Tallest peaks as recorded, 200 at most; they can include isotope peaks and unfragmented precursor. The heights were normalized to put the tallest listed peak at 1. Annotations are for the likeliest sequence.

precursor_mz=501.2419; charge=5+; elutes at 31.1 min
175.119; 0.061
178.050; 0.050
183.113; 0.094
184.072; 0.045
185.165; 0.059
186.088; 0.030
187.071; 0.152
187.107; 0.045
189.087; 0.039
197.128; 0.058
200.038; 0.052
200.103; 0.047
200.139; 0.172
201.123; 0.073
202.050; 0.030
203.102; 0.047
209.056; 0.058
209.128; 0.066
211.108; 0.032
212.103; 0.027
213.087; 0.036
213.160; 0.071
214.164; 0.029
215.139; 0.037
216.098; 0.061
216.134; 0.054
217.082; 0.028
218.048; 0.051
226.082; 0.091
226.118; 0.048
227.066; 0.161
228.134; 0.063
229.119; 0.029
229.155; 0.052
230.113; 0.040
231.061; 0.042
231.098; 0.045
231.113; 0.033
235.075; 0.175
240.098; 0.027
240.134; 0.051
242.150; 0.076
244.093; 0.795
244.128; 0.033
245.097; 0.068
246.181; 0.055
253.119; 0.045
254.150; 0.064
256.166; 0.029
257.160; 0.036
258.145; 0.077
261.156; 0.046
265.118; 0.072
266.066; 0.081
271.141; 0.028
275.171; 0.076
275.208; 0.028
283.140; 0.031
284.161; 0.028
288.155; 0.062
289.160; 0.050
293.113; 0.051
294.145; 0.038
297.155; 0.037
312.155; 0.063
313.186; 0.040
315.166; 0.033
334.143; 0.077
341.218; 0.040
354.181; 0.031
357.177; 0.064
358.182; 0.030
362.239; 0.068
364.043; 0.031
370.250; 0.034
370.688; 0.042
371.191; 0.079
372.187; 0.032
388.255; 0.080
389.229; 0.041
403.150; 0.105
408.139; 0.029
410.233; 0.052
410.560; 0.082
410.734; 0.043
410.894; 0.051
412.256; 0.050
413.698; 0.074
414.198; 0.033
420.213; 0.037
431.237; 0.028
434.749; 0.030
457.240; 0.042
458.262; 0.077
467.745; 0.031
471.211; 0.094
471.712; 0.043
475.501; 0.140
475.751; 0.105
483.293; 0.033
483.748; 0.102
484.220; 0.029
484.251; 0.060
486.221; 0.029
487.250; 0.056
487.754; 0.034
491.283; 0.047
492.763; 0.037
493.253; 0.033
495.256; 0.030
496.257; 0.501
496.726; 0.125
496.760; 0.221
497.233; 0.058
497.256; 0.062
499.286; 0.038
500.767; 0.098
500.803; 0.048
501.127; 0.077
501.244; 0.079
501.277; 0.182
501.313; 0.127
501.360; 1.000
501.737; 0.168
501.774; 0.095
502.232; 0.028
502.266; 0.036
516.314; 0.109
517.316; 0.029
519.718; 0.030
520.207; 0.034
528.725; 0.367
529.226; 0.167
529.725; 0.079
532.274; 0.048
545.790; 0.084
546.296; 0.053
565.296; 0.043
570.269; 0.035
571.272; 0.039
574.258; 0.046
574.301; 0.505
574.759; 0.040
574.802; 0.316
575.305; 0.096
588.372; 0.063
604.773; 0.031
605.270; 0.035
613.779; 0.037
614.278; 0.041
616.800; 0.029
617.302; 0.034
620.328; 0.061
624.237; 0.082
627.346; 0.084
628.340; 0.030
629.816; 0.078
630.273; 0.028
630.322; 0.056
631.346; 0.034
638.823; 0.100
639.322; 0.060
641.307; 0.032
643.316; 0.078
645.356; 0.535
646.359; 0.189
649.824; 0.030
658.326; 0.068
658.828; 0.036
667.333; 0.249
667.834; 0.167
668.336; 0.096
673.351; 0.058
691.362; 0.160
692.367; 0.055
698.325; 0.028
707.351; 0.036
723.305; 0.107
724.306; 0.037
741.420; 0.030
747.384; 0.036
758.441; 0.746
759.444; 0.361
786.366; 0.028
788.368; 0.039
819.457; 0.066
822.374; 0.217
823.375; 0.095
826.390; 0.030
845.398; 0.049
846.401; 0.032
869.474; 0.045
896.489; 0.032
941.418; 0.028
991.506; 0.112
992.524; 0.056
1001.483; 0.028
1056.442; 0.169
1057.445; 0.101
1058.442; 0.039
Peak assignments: 275.208 -> y2, 362.239 -> y3, 491.283 -> y4, 620.328 -> y5, 691.362 -> y6, 819.457 -> y7, 410.233 -> y7++, 467.745 -> y8++, 991.506 -> y9, 496.257 -> y9++, 545.790 -> y10++, 574.301 -> y11++, 638.823 -> y12++, 667.333 -> y13++, 235.075 -> b2, 334.143 -> b3, 570.269 -> b5, 641.307 -> b6, 698.325 -> b7, 826.390 -> b8, 413.698 -> b8++, 941.418 -> b9, 471.211 -> b9++, 1056.442 -> b10, 528.725 -> b10++, 613.779 -> b12++, 673.351 -> y6-H2O, 487.250 -> y9-H2O++, 565.296 -> y11-H2O++, 629.816 -> y12-H2O++, 658.326 -> y13-H2O++, 312.155 -> b6-H2O++, 519.718 -> b10-H2O++, 520.207 -> b10-NH3++, 604.773 -> b12-H2O++, 605.270 -> b12-NH3++, 501.244 -> precursor^5, 226.082 -> internal-GEG-H2O, 244.093 -> internal-GEG, 315.166 -> internal-DKA, 357.177 -> internal-LGEG, 372.187 -> internal-GDKA, 245.097 -> internal-GEG iso1, 358.182 -> internal-LGEG iso1, 410.734 -> y7++ iso1, 414.198 -> b8++ iso1, 471.712 -> b9++ iso1, 487.754 -> y9-H2O++ iso1, 496.760 -> y9++ iso1, 529.226 -> b10++ iso1, 529.725 -> b10++ iso2, 546.296 -> y10++ iso1, 574.802 -> y11++ iso1, 575.305 -> y11++ iso2, 614.278 -> b12++ iso1, 630.322 -> y12-H2O++ iso1, 639.322 -> y12++ iso1, 658.828 -> y13-H2O++ iso1, 667.834 -> y13++ iso1, 668.336 -> y13++ iso2, 692.367 -> y6 iso1, 1057.445 -> b10 iso1, 1058.442 -> b10 iso2
Peptide call: SM(ox)VVHAGQDDLGEGVGDKAEESKK
Certainty: 99%
Alternatives: n/a
Mods: oxidation on M2 | Calculated mass: 2501.1704 Da | Mass error: +1.1 ppm | Bond coverage: 20 of 23 | From protein: Superoxide dismutase [Cu-Zn] (sod-1, P34697) | Observed mass: 2501.173 Da | Residues whose order the peaks leave open: S1-M2, V4-H5

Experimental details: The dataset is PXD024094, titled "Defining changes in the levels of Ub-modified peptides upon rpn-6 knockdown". Species sampled: Caenorhabditis elegans. Sample details: material: whole worms; genotype: wild type; time: day 5 of adulthood; extract: diGly (K-ε-GG) peptide enrichment; treatment: vector RNAi (control). The protein sample was treated with trypsin for digestion. Setup: Q Exactive HF, HCD.